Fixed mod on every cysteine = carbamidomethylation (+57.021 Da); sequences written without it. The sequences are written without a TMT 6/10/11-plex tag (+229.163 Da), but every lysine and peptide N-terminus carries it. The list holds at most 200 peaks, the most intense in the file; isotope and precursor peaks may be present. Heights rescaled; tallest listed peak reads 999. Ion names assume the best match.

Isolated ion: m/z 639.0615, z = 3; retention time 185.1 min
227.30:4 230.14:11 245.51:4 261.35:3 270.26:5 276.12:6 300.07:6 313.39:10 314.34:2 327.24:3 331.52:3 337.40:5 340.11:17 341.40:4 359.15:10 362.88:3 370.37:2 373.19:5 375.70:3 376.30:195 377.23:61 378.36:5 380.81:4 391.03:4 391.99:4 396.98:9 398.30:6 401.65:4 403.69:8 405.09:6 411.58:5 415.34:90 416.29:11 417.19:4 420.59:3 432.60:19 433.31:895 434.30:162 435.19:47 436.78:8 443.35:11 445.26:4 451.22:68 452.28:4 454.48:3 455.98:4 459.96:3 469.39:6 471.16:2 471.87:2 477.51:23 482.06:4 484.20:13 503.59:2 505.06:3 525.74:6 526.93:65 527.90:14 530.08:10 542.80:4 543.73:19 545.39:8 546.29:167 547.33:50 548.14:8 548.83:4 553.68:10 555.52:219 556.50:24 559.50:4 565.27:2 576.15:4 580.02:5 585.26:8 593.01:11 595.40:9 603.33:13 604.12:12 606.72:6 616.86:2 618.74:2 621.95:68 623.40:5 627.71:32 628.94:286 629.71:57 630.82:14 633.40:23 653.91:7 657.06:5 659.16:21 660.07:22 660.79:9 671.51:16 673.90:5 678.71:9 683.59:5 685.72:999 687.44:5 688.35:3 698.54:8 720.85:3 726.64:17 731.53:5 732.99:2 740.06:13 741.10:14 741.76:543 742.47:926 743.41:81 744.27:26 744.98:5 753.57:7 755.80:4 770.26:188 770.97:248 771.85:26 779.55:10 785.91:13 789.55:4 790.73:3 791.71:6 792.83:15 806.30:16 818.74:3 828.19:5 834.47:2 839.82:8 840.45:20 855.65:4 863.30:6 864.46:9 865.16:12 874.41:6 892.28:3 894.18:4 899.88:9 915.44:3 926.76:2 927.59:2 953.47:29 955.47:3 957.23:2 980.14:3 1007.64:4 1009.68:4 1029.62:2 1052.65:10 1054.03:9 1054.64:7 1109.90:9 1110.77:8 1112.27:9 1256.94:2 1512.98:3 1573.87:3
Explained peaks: 376.30 [y1 +K], 433.31 [y2 +G], 546.29 [y3 +L], 840.45 [b6], 953.47 [b7 +L], 477.51 [b7++], 526.93 [b8++ +V], 628.94 [b10++ +GF], 685.72 [b11++ +L], 741.76 [b12++ +L], 415.34 [y2-H2O], 555.52 [b9++ or b3], 770.26 [y13-H2O++ or b13++], 633.40 [parent-H2O+++], 377.23 [y1 M+1], 416.29 [y2-H2O M+1], 434.30 [y2 M+1], 547.33 [y3 M+1]
Peptide call: EPVADVLVGFLLGK
Confidence in the match: confident
Calculated monoisotopic mass: 1914.1596 Da
Intensity explained: 62%
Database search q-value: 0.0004
Neutral mass: 1914.163 Da
Order not fixed by the main ion series: E1-V6, G9-F10

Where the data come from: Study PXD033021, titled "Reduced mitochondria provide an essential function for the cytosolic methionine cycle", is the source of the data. Material from Paratrimastix pyriformis was analysed. Sample conditions: material: cells; tmt channels: differential centrifugation subcellular fractions (LOPIT). Peptides were produced with trypsin as the protease. Acquisition: CID on Orbitrap Fusion. Fragment masses are of low resolution, good to about 0.5 m/z.